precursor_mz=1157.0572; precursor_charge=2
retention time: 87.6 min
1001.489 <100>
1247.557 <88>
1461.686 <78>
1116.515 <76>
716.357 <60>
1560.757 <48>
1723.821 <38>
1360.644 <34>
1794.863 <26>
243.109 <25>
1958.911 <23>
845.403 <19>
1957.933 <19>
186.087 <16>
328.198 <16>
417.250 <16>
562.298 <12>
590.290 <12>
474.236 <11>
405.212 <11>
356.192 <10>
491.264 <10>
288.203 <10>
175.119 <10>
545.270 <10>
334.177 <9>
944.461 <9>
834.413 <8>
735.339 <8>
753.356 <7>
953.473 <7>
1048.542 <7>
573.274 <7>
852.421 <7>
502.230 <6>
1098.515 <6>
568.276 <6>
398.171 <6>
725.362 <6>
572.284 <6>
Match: GQGIYAYVTLMN(deam)GVEPSDELR [confident, 99%]
Modified residues: deamidation on N12
Calculated monoisotopic mass: 2312.0995 Da
Precursor error: +0.2 ppm
Backbone bonds with an ion: 17 of 20
Species: Paracoccus denitrificans
Measured neutral mass: 2312.100 Da
Residues whose order the peaks leave open: G1-Q2, P16-D18
Peak labels: 1001.489 [y9]; 1247.557 [y11]; 1461.686 [y13]; 1116.515 [y10]; 716.357 [y6]; 1560.757 [y14]; 1723.821 [y15]; 1360.644 [y12]; 1794.863 [y16]; 243.109 [b3]; 845.403 [y7]; 1957.933 [y17]; 186.087 [b2]; 328.198 [a4]; 417.250 [y3]; 562.298 [a6]; 590.290 [b6]; 405.212 [GIYA internal]; 356.192 [b4]; 288.203 [y2]; 175.119 [y1]; 334.177 [GIY internal]; 944.461 [y8]; 834.413 [b8-H2O]; 735.339 [b7-H2O]; 753.356 [b7]; 953.473 [b9]; 1048.542 [b10-H2O]; 852.421 [b8]; 502.230 [b5-NH3]; 1098.515 [y10-H2O]; 398.171 [YAY internal]; 725.362 [a7]; 572.284 [b6-H2O]

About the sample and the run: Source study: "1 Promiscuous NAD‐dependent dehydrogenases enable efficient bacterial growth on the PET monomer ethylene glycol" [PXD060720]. This one is from Paracoccus denitrificans SD1. Experimental condition: material: cells. For digestion, trypsin was used. Acquired on Orbitrap Exploris 480 with HCD.